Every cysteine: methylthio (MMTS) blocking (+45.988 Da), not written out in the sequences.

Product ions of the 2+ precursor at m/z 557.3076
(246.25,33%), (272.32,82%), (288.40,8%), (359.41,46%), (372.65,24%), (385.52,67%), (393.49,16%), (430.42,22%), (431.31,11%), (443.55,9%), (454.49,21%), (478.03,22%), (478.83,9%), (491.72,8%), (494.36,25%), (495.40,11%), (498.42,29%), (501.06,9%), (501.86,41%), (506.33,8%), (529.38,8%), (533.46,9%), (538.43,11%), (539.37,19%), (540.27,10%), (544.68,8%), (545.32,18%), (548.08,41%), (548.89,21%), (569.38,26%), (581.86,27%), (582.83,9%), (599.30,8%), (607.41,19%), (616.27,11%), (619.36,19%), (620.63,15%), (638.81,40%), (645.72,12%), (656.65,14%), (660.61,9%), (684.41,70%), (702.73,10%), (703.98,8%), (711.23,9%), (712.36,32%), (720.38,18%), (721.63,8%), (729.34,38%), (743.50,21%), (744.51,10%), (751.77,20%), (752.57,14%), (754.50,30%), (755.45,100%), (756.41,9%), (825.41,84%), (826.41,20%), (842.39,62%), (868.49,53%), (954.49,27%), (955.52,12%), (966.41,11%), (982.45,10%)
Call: MNLADALIPR
Reliability: 99%
Error: -0.5 ppm
Bonds covered: 8 of 9
From protein: cAMP-dependent protein kinase type II regulatory subunit (BEMITA_LOCUS1048, A0A9P0EZ20)
Species: Bemisia tabaci
Observed mass: 1112.601 Da
Peak labels: [(246.25, "b2"), (272.32, "y2"), (359.41, "b3"), (385.52, "y3"), (430.42, "b4"), (491.72, "y9++"), (498.42, "y4"), (545.32, "b5"), (548.08, "p-H2O++"), (569.38, "y5"), (599.30, "b6-NH3"), (616.27, "b6"), (684.41, "y6"), (729.34, "b7"), (755.45, "y7"), (756.41, "y7 iso1"), (842.39, "b8"), (868.49, "y8"), (982.45, "y9")]

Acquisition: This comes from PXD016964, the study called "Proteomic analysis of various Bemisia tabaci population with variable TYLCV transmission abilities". Biological source: Bemisia tabaci. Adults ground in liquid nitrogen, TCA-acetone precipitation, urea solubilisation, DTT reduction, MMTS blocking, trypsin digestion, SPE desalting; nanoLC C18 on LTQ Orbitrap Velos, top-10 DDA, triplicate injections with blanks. Conditions of this sample: material: whole adult insects; medium: cotton seedlings. Enzyme: trypsin. Which instrument? LTQ Orbitrap Velos. Fragment tolerance: 0.5 m/z.